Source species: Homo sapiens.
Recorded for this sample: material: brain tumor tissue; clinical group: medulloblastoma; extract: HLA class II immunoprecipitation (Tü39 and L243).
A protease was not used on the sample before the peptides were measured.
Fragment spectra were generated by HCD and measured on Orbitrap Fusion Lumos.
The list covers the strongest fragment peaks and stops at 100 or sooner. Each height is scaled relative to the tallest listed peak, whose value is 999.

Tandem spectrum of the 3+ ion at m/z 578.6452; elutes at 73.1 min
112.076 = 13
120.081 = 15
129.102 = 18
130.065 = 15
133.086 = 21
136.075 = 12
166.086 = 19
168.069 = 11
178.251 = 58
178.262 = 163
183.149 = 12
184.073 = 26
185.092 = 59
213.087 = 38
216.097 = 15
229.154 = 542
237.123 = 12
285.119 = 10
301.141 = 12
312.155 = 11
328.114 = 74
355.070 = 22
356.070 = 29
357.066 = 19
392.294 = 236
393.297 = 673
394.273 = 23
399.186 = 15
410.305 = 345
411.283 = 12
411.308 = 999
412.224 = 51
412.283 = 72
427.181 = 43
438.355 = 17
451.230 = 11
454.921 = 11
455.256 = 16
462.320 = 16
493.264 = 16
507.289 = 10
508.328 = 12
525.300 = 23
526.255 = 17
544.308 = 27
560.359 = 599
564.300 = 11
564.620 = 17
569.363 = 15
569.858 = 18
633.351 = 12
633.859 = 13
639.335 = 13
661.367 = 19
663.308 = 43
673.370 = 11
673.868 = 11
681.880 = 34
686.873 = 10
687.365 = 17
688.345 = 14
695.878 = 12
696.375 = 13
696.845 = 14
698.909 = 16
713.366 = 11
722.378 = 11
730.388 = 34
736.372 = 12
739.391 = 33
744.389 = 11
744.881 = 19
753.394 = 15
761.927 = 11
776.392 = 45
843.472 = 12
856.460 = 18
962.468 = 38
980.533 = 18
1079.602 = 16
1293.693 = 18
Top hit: DPDVVHIWKTNSLPL
Confidence: 99%
Close rivals: none found
Modifications: none
Elemental formula: C80H124N20O23
Monoisotopic mass: 1732.9148 Da
Precursor error: -0.6 ppm
Protein match: Plexin-C1 (PLXNC1, O60486)
Residues: 1402-1416
Observed mass: 1732.914 Da
Ion assignments:
y2 229.154
b3 328.114
a2 185.092
b7 776.392
b4 427.181
b6 663.308
b2 213.087
b8 962.468
y5-H2O 525.300
b13-NH3(2+) 744.881
b5 526.255
a4 399.186
b13(2+) 753.394
b12(2+) 696.845
b13-H2O(2+) 744.389